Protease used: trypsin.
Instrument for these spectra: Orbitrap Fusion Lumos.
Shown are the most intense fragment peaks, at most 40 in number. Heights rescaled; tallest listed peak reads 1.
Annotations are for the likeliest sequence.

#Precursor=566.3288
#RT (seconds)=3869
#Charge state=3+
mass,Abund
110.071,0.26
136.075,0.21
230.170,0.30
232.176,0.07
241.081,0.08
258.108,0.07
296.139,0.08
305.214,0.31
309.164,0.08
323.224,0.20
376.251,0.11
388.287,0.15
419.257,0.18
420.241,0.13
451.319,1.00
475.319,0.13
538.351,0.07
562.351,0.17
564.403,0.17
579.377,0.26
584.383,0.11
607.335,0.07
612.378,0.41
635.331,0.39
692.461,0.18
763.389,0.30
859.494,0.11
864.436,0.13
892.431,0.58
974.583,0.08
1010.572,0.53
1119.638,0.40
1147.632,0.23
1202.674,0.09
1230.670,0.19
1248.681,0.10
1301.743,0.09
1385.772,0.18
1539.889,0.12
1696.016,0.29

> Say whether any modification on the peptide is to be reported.
Yes; a TMTpro tag on the N-terminus and a TMTpro tag on K9.

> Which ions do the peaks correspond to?
- y1, 451.319
- y2, 579.377
- y3, 692.461
- b1, 419.257
- b3, 635.331
- b4, 763.389
- b5, 892.431
- y2-NH3, 562.351
- a3, 607.335
- a5, 864.436
- cleaved tag, 305.214

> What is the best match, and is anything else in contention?
1) (+304.21)-NSEQEILQK(+304.21) (confident, 99%)